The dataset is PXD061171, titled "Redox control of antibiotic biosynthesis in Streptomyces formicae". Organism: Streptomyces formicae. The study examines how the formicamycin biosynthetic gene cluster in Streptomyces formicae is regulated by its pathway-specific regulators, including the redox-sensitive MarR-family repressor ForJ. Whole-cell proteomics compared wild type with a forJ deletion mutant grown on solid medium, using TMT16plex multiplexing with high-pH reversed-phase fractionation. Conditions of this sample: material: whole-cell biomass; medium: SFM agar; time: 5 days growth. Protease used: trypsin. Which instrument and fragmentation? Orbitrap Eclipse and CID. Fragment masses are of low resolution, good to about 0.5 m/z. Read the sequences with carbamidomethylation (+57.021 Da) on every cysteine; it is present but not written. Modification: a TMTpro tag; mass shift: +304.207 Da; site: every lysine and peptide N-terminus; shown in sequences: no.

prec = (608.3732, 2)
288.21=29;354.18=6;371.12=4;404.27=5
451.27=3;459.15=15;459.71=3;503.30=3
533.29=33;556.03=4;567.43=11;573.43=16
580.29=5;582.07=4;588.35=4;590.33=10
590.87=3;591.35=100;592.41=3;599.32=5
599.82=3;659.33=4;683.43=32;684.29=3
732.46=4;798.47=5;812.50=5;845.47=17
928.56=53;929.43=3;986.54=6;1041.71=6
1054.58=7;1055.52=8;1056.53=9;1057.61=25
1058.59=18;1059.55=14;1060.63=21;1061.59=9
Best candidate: LDQALPVR
Chance of being right: 0.99
Mods: only the fixed ones | Formula: C48[13C]7H95N13[15N]2O15 | Backbone bonds with an ion: 5 of 7 | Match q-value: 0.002 | Neutral mass: 1214.732 Da | Stretches of unproven order: Q3-A4, P6-V7
Annotated peaks: 371.12 = y3 | 683.43 = y6 | 798.47 = y7 | 533.29 = b2 | 732.46 = b4 | 845.47 = b5 | 1041.71 = b7 | 354.18 = y3-NH3 | 599.32 = precursor-H2O 2+ | 684.29 = y6 M+1